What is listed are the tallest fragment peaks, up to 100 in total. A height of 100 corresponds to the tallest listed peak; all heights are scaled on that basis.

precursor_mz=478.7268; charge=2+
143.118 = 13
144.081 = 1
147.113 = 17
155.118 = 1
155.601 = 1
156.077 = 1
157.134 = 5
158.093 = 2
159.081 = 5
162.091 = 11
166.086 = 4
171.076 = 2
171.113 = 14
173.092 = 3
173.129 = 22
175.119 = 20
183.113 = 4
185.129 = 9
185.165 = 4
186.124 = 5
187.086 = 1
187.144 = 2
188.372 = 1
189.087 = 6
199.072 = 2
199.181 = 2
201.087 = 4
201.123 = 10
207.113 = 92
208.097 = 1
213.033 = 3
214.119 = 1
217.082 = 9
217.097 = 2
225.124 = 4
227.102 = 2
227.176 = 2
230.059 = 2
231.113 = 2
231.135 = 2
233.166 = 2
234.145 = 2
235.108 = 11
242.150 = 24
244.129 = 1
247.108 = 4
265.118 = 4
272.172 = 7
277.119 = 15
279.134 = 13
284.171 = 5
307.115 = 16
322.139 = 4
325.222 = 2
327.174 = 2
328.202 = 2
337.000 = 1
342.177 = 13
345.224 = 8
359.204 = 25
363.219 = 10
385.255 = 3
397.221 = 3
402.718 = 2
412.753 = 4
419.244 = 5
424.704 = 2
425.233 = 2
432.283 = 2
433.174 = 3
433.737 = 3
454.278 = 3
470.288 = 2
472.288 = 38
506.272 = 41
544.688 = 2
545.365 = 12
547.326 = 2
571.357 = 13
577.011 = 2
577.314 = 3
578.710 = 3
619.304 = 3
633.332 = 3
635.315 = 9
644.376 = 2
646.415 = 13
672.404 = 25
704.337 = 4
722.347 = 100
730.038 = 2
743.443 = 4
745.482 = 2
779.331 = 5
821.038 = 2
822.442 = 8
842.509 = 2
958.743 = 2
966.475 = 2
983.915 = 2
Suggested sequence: SFSEFPSR - very high, 99%
Molecular formula: C43H61N11O14
Calculated mass: 955.4399 Da
Matched intensity: 45%
Annotation: 158.093 (y1-NH3), 175.119 (y1), 189.087 (int(SE-CO)), 199.072 (int(SE-H2O)), 207.113 (a2), 217.082 (int(SE)), 217.097 (b2-H2O), 235.108 (b2), 277.119 (int(EF)), 322.139 (b3), 342.177 (y3-NH3), 359.204 (y3), 433.174 (b4-H2O), 506.272 (y4), 635.315 (y5), 704.337 (y6-H2O), 722.347 (y6)

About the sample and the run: Taxon: Mus musculus. The sample: material: RNA pull-down eluate from differentiated neuronal cell lysate; extract: desthiobiotinylated RNA affinity purification. Proteins were digested with trypsin. Instrument for these spectra: Q Exactive HF. These are deconvoluted peaks, so an ion of higher charge, the precursor included, can appear at its 1+ m/z.